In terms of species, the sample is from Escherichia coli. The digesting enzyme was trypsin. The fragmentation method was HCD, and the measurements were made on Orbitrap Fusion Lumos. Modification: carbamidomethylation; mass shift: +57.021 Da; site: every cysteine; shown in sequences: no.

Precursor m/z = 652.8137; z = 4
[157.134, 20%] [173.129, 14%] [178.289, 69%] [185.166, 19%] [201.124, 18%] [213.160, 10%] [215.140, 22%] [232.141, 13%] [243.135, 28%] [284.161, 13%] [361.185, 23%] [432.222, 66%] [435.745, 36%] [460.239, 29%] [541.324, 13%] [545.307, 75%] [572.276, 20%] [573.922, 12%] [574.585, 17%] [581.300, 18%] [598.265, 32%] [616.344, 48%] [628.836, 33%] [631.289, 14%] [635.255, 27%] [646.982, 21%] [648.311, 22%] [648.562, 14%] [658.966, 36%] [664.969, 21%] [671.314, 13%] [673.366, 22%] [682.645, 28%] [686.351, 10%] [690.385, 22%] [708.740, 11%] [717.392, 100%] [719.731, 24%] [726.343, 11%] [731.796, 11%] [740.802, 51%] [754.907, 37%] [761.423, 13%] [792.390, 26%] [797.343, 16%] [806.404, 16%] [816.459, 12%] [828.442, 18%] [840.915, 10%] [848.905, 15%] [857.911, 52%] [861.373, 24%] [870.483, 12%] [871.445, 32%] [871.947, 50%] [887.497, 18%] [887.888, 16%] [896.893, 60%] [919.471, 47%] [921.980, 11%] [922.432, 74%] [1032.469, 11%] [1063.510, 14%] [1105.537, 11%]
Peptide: ERQEQQEQEAAELQAVTAIAEGR plus an aluminium ion in place of three protons (+23.958 Da), site not determined
Estimated confidence: 0.90
Protein match: DNA-directed RNA polymerase subunit omega (rpoZ, P0A802) | Species: Escherichia coli | Measured neutral mass: 2607.226 Da
Ion assignments:
mz,ion
232.141,y2
361.185,y3
432.222,y4
545.307,y5
616.344,y6
717.392,y7
816.459,y8
887.497,y9
840.915,y16++
671.314,b5
740.802,b12++
797.343,b13++
861.373,b14++
896.893,b15++
1032.469,b18++
731.796,b12-H2O++
887.888,b15-H2O++
648.311,prec-H2O++++
648.562,prec-NH3++++